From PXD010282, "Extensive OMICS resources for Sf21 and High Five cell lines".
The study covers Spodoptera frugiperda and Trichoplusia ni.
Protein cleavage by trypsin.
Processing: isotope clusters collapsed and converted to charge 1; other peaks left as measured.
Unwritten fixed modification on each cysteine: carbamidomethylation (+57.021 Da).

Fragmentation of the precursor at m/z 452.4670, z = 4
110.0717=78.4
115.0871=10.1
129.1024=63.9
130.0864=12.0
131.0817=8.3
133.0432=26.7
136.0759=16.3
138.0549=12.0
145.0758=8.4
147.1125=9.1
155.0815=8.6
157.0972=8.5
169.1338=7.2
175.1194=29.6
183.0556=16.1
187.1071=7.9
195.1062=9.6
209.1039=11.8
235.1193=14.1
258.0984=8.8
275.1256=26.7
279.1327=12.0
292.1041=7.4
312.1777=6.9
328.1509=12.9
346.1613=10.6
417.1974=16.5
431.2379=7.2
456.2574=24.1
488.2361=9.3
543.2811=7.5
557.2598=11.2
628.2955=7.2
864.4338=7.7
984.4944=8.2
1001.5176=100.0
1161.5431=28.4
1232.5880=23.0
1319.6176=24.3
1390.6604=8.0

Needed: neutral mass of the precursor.
1805.839 Da, which is the difference m/z − 1.00728 multiplied by 4.

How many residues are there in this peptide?
The peptide is 16 residues long.

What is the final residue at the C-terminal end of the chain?
R = arginine.

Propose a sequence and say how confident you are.
HHAAASACPYREPPSR
Confidence: 99%
Runners-up: n/a

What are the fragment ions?
110.0717 [Imm-H] | 133.0432 [Imm-C(cam)] | 136.0759 [Imm-Y] | 175.1194 [y1] | 209.1039 [b4++] | 275.1256 [b2] | 279.1327 [b6-H2O++] | 328.1509 [b3-H2O] | 346.1613 [b3] | 417.1974 [b4] | 456.2574 [y4] | 488.2361 [b5] | 557.2598 [y15+++] | 628.2955 [b7-H2O] | 984.4944 [y8-NH3] | 1001.5176 [y8] | 1161.5431 [y9] | 1232.5880 [y10] | 1319.6176 [y11] | 1390.6604 [y12]

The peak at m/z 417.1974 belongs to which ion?
The peak at m/z 417.1974 is the ion b4, which here means the first 4 residues (HHAA), charge 1+.

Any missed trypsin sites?
1 in total, after R11.

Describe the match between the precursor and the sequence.
Taking 452.4668 as the calculated m/z, the error equals +0.5 ppm.

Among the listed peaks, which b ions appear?
b2, b3, b4 and b5.